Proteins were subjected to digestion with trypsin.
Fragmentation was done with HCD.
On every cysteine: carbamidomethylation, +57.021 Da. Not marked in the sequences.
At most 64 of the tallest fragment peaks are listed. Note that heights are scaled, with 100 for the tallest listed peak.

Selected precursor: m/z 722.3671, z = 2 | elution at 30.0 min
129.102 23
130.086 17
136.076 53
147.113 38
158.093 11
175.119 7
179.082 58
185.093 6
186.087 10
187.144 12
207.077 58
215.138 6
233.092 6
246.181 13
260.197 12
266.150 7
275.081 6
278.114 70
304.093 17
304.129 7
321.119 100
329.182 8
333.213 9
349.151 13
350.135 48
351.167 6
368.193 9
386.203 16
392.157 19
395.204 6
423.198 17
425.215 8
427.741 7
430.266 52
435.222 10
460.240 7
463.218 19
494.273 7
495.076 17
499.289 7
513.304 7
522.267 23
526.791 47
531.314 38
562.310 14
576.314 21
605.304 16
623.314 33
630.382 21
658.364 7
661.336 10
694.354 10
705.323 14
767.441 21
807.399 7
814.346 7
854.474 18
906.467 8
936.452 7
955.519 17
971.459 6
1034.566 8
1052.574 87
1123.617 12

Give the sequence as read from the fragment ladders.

The precursor is at m/z 722.3671, its charge is 2+, and its neutral mass is 1442.720 Da.

Starting from water plus a proton (19.018), the y series reads from the C-terminus:
y1 147.113: +128.095 = K
y2 246.181: +99.068 = V
y3 333.213: +87.032 = S
y4 430.266: +97.053 = P
y5 531.314: +101.048 = T
y6 630.382: +99.068 = V
y7 767.441: +137.059 = H
y8 854.474: +87.033 = S
y9 955.519: +101.045 = T
y10 1052.574: +97.055 = P
y11 1123.617: +71.043 = A
From the final y ion to the full peptide (MH+): 320.11 = an unassigned stretch

Series: b; read from: N-terminus; start: a proton (1.007):
b1 207.077: +206.070 = Y with the terminal +43.01
b2 321.119: +114.042 = N
b3 392.157: +71.038 = A
b(n) 814.346: +422.189 = an unassigned stretch

With a calculated mass of 1442.715 Da, [+43.0058]-YNAPTSHVTPSVK is the matched peptide.

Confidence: 0.99
Labelled peaks: 147.113 (y1), 246.181 (y2), 333.213 (y3), 430.266 (y4), 531.314 (y5), 630.382 (y6), 767.441 (y7), 854.474 (y8), 427.741 (y8++), 955.519 (y9), 1052.574 (y10), 526.791 (y10++), 1123.617 (y11), 562.310 (y11++), 207.077 (b1), 321.119 (b2), 392.157 (b3), 814.346 (b7), 129.102 (y1-H2O), 130.086 (y1-NH3), 513.304 (y5-H2O), 1034.566 (y10-H2O), 304.093 (b2-NH3), 179.082 (a1), 158.093 (int NA-CO), 185.093 (int PS), 186.087 (int NA), 423.198 (int PTSH), 425.215 (int TSHV), 522.267 (int PTSHV), 623.314 (int PTSHVT), 136.076 (Y immonium)